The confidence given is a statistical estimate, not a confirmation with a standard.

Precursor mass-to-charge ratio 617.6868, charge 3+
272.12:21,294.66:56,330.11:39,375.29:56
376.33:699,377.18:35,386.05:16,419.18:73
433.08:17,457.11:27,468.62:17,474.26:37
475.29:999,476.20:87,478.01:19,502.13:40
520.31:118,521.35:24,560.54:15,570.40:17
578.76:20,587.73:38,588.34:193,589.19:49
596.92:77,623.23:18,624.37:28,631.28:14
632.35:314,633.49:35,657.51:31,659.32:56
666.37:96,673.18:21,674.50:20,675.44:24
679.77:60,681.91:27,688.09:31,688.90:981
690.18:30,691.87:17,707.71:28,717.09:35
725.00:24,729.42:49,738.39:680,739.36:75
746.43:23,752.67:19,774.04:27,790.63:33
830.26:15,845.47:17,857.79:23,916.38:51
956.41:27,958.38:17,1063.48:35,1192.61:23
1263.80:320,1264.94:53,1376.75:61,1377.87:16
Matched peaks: {"376.33": "y1+ +K(+229.16)", "475.29": "y2+ +V", "588.34": "y3+ +I", "294.66": "y3++", "659.32": "y4+ +A", "666.37": "y10++", "717.09": "y11++ +T", "790.63": "y12++ +F", "272.12": "b3+ +TGL", "419.18": "b4+ +F", "520.31": "b5+ +T", "845.47": "b8+ +PDL", "916.38": "b9+ +A", "1063.48": "b10+ +F", "1192.61": "b11+ +E", "596.92": "b11++", "1263.80": "b12+ +A", "632.35": "b12++", "1376.75": "b13+ +I", "688.90": "b13++", "738.39": "b14++ +V", "502.13": "b5-H2O+", "679.77": "b13-H2O++", "729.42": "b14-H2O++", "377.18": "y1+ isotope", "476.20": "y2+ isotope", "521.35": "b5+ isotope", "589.19": "y3+ isotope", "1264.94": "b12+ isotope", "1377.87": "b13+ isotope"}
Peptide candidates:
#1 TGLFTPDLAFEAIVK(+229.16) (near certain)
Elemental formula: C85[13C]4H140N17[15N]O24
Monoisotopic mass: 1850.0392 Da
Error: -0.4 ppm
Matched intensity: 86%
Cleavages seen: 10 of 14
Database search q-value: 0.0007

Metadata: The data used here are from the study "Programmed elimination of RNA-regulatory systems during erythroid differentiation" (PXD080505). The study's record names Homo sapiens and Mus musculus. Sample conditions: material: sorted blood reticulocytes; method: TMT multiplexed, SPS-MS3 with FAIMS; fraction: BPRP fraction 07. The proteins had been digested by trypsin. Which fragmentation method? CID. Low-resolution MS/MS; allow 0.5 m/z on fragment masses.